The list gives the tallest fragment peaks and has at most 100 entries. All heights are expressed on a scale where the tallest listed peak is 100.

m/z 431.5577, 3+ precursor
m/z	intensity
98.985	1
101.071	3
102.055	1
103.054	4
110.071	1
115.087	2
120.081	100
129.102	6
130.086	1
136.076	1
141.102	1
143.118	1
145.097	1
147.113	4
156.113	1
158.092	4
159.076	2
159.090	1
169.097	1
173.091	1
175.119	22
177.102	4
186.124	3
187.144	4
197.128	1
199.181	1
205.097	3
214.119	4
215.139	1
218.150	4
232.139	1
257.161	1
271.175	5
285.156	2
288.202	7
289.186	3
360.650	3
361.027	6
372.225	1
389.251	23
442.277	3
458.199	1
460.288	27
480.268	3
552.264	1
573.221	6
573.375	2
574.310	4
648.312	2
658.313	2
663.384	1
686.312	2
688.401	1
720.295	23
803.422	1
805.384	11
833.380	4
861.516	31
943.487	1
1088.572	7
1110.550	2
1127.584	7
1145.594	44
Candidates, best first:
* FGERDDLATLR [99%]
PTMs: none | Monoisotopic mass: 1291.6521 Da | Precursor error: -0.6 ppm | Cleavages seen: 10 of 10 | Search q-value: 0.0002 | From protein: Eukaryotic translation initiation factor 3 subunit G (TIF35, A0A2J8CSD4) | Precursor neutral mass: 1291.651 Da | Stretches of unproven order: none
Marked peaks: 175.119 [y(1)], 288.202 [y(2)], 389.251 [y(3)], 460.288 [y(4)], 573.375 [y(5)], 688.401 [y(6)], 803.422 [y(7)], 480.268 [y(8)^2+], 1088.572 [y(9)], 1145.594 [y(10)], 205.097 [b(2)], 720.295 [b(6)], 360.650 [b(6)^2+], 833.380 [b(7)], 158.092 [y(1)-NH3], 271.175 [y(2)-NH3], 372.225 [y(3)-NH3], 186.124 [y(3)-H2O^2+], 442.277 [y(4)-H2O], 1127.584 [y(10)-H2O], 177.102 [a(2)], 805.384 [a(7)], 145.097 [int(AT-CO)], 173.091 [int(AT)], 187.144 [int(TL-CO)], 197.128 [int(TL-H2O)], 215.139 [int(TL)], 458.199 [int(GERD)], 102.055 [imm(E)], 120.081 [imm(F)]

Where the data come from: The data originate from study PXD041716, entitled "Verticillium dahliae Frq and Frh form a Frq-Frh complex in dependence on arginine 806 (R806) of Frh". Organism(s): Verticillium dahliae JR2. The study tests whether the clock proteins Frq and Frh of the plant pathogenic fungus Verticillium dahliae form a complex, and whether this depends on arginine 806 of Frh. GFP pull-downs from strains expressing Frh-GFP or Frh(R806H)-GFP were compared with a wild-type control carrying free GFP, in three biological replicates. Conditions of this sample: strain: JR2; material: mycelium; medium: simulated xylem medium; time: 2 days; extract: GFP pull-down eluate. Peptides were produced with trypsin as the protease. Measured on Q Exactive HF. These are deconvoluted peaks, so an ion of higher charge, the precursor included, can appear at its 1+ m/z.